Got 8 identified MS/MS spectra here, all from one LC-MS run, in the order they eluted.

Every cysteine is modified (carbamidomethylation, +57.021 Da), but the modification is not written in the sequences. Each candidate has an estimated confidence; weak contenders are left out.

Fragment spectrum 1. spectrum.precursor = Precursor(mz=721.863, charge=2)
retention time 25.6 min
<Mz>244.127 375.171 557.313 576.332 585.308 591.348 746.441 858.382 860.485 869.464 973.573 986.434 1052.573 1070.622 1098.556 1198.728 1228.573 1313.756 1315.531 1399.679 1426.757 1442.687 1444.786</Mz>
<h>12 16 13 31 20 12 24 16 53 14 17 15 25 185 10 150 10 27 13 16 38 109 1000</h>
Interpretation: TIELQHLSADCR (90%)
Matched intensity: 2%
Marked peaks: 858.382 [y7]; 986.434 [y8]; 1228.573 [y10]

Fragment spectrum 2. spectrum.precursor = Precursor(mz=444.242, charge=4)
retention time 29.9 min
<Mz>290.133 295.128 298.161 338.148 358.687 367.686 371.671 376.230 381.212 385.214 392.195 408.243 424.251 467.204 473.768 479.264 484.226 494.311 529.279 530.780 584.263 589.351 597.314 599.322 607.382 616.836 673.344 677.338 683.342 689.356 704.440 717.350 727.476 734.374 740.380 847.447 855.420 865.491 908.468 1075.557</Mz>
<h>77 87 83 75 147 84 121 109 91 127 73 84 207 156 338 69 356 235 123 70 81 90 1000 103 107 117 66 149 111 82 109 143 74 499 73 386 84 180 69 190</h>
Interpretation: IIQSTGVEVIHLGHDR (90%)
Matched intensity: 58%
Protein's organism: Flavobacterium johnsoniae
Marked peaks: 484.226 [y4]; 597.314 [y5]; 734.374 [y6]; 367.686 [y6++]; 847.447 [y7]; 473.768 [y8++]; 1075.557 [y9]; 467.204 [y4-NH3]; 717.350 [y6-NH3]; 358.687 [y6-H2O++]; 529.279 [y9-H2O++]; 424.251 [b4-H2O]; 479.264 [int(EVIH)]

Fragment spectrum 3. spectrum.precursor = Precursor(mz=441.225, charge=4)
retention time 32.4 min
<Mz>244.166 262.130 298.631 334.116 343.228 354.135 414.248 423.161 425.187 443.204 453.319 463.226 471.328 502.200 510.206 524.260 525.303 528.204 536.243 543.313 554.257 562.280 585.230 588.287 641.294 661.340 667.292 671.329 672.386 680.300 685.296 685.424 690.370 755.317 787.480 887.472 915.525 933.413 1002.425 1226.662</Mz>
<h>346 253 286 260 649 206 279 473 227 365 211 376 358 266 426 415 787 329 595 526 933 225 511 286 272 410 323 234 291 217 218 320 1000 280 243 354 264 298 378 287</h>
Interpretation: GSDTHSLMFTDVKVPK (90%)
Matched intensity: 19%
Protein's organism: Flavobacterium johnsoniae
Marked peaks: 244.166 [y2]; 343.228 [y3]; 471.328 [y4]; 685.424 [y6]; 585.230 [b6]; 453.319 [y4-H2O]; 915.525 [y8-H2O]; 680.300 [b7-H2O]

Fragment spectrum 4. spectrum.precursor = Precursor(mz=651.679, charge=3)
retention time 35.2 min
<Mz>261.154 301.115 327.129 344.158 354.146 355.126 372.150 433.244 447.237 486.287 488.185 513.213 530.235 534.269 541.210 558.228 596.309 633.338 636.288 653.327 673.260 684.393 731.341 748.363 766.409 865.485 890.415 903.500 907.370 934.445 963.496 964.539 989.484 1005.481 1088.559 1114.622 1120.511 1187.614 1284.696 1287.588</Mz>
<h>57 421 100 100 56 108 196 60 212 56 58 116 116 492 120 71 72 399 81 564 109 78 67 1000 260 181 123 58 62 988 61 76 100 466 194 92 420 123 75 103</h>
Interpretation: STSEDLKEVVVIGYGTQK (90%)
Matched intensity: 22%
Marked peaks: 433.244 [y4]; 596.309 [y5]; 653.327 [y6]; 766.409 [y7]; 865.485 [y8]; 964.539 [y9]; 890.415 [b8]; 989.484 [b9]; 1088.559 [b10]; 1187.614 [b11]

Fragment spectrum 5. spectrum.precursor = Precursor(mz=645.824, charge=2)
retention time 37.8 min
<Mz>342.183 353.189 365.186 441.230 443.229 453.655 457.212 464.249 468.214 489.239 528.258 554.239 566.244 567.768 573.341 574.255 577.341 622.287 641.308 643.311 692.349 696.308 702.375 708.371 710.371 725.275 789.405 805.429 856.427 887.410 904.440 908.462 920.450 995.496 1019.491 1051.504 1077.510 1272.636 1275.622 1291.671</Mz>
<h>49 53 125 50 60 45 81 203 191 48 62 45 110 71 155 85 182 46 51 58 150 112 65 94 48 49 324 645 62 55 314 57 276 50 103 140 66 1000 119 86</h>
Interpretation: QEIDPMIVSMK (99%)
Matched intensity: 40%
Protein's organism: Flavobacterium johnsoniae
Marked peaks: 365.186 [y3]; 464.249 [y4]; 577.341 [y5]; 708.371 [y6]; 805.429 [y7]; 920.450 [y8]; 353.189 [b3-H2O]; 468.214 [b4-H2O]; 566.244 [b5-NH3]; 696.308 [b6-H2O]; 908.462 [b8-H2O]; 995.496 [b9-H2O]; 342.183 [int(PMI)]; 457.212 [int(IDPM)]

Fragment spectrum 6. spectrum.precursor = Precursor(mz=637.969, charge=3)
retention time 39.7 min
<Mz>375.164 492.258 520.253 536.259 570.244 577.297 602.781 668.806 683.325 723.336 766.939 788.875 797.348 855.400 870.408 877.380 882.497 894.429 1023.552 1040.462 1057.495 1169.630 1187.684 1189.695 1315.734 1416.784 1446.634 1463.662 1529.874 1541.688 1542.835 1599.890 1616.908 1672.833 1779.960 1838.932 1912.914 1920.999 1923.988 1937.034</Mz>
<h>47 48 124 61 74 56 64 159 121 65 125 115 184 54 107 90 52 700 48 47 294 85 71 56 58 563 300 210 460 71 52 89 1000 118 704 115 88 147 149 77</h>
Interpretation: ATYLQMFYPNNGPHMK (99%)
Matched intensity: 30%
Protein's organism: Flavobacterium johnsoniae
Marked peaks: 683.325 [y6]; 894.429 [y8]; 1057.495 [y9]; 602.781 [y10++]; 1463.662 [y12]; 788.875 [y13++]; 870.408 [y14++]; 577.297 [b5]; 855.400 [b7]; 1040.462 [y9-NH3]; 1446.634 [y12-NH3]; 375.164 [int(YPN)]

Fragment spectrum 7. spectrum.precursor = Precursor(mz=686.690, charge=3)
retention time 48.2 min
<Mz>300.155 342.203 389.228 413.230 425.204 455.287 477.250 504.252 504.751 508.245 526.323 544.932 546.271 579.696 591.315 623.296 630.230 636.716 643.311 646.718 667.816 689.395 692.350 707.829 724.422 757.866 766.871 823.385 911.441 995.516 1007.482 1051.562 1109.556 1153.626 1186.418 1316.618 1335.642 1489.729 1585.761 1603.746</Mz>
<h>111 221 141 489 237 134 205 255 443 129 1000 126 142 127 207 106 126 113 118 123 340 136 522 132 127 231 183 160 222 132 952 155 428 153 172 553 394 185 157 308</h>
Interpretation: IDILAPTPETPSMTMALEK (90%)
Matched intensity: 50%
Marked peaks: 591.315 [y5]; 1007.482 [y9]; 504.252 [y9++]; 667.816 [y12++]; 766.871 [y14++]; 1603.746 [y15]; 342.203 [b3]; 455.287 [b4]; 526.323 [b5]; 724.422 [b7]; 1051.562 [b10]; 1316.618 [y12-H2O]; 757.866 [y14-H2O++]; 1585.761 [y15-H2O]; 425.204 [int(PTPE)]

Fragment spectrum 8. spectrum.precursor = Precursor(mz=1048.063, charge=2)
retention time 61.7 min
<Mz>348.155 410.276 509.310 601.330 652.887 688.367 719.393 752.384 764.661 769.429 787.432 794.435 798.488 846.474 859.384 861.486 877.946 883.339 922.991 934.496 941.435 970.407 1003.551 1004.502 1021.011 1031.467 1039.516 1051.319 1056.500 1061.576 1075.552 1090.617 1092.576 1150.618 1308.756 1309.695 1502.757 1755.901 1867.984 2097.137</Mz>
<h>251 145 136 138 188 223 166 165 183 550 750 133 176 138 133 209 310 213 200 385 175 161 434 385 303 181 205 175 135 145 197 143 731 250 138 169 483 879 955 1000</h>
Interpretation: INLPYSVSAFPVELMSLSK (90%)
Matched intensity: 43%
Protein's organism: Flavobacterium johnsoniae
Marked peaks: 1003.551 [y9]; 1150.618 [y10]; 877.946 [y16++]; 1867.984 [y17]; 934.496 [y17++]; 601.330 [b5]; 688.367 [b6]; 787.432 [b7]; 1092.576 [b10]; 769.429 [b7-H2O]; 1075.552 [b10-NH3]; 348.155 [int(PYS)]

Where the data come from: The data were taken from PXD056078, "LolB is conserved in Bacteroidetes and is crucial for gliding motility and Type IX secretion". Species: Flavobacterium johnsoniae. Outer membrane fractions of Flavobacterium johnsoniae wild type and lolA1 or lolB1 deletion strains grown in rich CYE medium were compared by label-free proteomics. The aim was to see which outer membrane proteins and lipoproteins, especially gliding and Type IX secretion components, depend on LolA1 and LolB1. Proteolysis: trypsin. Instrument for these spectra: timsTOF Pro.